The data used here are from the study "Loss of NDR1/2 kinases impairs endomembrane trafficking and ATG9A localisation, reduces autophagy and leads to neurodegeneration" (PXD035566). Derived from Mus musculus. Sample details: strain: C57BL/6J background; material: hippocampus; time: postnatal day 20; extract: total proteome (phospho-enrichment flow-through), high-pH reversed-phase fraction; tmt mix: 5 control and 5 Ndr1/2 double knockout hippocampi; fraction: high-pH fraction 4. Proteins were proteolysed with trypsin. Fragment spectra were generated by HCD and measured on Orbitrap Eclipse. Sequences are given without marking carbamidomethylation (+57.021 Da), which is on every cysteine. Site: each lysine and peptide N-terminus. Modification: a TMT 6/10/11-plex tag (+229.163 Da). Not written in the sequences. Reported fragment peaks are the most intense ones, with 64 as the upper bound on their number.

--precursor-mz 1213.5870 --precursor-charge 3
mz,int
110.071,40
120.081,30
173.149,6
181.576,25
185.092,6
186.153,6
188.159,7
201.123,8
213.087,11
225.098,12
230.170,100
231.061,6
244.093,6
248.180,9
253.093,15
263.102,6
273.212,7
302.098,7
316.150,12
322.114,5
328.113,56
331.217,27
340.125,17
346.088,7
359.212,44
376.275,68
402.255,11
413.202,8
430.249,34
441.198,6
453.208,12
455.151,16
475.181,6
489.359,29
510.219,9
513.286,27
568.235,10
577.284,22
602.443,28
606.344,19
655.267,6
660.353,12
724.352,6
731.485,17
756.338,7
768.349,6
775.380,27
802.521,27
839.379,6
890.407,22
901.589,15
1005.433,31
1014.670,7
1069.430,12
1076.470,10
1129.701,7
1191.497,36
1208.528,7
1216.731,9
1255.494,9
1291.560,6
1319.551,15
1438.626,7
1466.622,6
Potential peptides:
1. EAM(+15.99)FDDDADQFPDDLSLDHSDLVAELLK	very high
Elemental formula: C153[13C]8H246N34[15N]2O57S
Calculated mass: 3637.7387 Da
Precursor error: +0.1 ppm
Share of listed intensity explained: 87%
Protein: CLIP-associating protein 2 (Clasp2, Q8BRT1)
Protein positions: 1030-1057
Species: Mus musculus
Peak labels:
110.071,imm H
120.081,imm F
185.092,internal-PD-CO
201.123,internal-LS
213.087,internal-PD
225.098,internal-HS
230.170,tag ion
231.061,internal-DD
244.093,internal-DQ
253.093,internal-DH
263.102,internal-FD
302.098,internal-DDA
316.150,internal-DLS
322.114,internal-DHS-H2O
328.113,internal-PDD
331.217,a(1)+
340.125,internal-DHS
346.088,internal-DDD
359.212,b(1)+
376.275,y(1)+
402.255,a(2)+
430.249,b(2)+
441.198,internal-PDDL
453.208,internal-SLDH
455.151,internal-DHSD
475.181,internal-FPDD
489.359,y(2)+
513.286,b(3)-CH4SO+
577.284,b(3)+
602.443,y(3)+
660.353,b(4)-CH4SO+
724.352,b(4)+
731.485,y(4)+
775.380,b(5)-CH4SO+
802.521,y(5)+
839.379,b(5)+
890.407,b(6)-CH4SO+
901.589,y(6)+
1005.433,b(7)-CH4SO+
1014.670,y(7)+
1069.430,b(7)+
1076.470,b(8)-CH4SO+
1129.701,y(8)+
1191.497,b(9)-CH4SO+
1216.731,y(9)+
1255.494,b(9)+
1319.551,b(10)-CH4SO+
1466.622,b(11)-CH4SO+